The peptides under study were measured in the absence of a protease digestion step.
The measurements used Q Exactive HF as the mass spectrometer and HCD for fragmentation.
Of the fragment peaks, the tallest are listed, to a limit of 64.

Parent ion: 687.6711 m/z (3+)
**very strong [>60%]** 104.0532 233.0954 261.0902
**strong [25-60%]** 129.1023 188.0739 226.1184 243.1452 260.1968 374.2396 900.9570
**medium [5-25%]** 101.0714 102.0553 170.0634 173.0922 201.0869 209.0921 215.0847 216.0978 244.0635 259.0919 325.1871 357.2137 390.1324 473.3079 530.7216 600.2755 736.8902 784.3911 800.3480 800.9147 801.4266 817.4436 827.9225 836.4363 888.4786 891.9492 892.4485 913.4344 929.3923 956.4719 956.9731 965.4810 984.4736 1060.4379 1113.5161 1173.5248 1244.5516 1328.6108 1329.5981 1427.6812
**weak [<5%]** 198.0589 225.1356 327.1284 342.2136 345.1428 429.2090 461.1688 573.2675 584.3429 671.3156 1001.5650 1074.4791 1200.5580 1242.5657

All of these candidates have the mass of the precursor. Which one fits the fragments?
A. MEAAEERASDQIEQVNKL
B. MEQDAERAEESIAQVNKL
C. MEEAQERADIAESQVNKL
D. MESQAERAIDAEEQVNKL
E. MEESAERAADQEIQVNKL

Best fit: C
Matched b and y ions stand at 6 for A, 9 for B, 18 for C, 6 for D and 8 for E.

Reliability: 99%
Peak assignments: {"101.07": "Q immonium", "102.06": "E immonium", "104.05": "M immonium", "173.09": "int EA-CO", "201.09": "int EA", "216.10": "int SQ", "233.10": "a2", "243.15": "int NK", "259.09": "int EE", "260.20": "y2", "261.09": "b2", "327.13": "int ESQ-H2O", "342.21": "int VNK", "345.14": "int ESQ", "357.21": "y3-NH3", "374.24": "y3", "390.13": "b3", "429.21": "int SQVN", "461.17": "b4", "473.31": "y4", "530.72": "b9²⁺", "584.34": "y5-NH3", "736.89": "y13²⁺", "800.91": "y14²⁺", "817.44": "y7", "827.92": "y15-NH3²⁺", "836.44": "y15²⁺", "888.48": "y8", "891.95": "y16-H2O²⁺", "892.45": "y16-NH3²⁺", "900.96": "y16²⁺", "956.47": "y17-H2O²⁺", "956.97": "y17-NH3²⁺", "965.48": "y17²⁺", "1001.57": "y9", "1060.44": "b9", "1173.52": "b10", "1244.55": "b11"}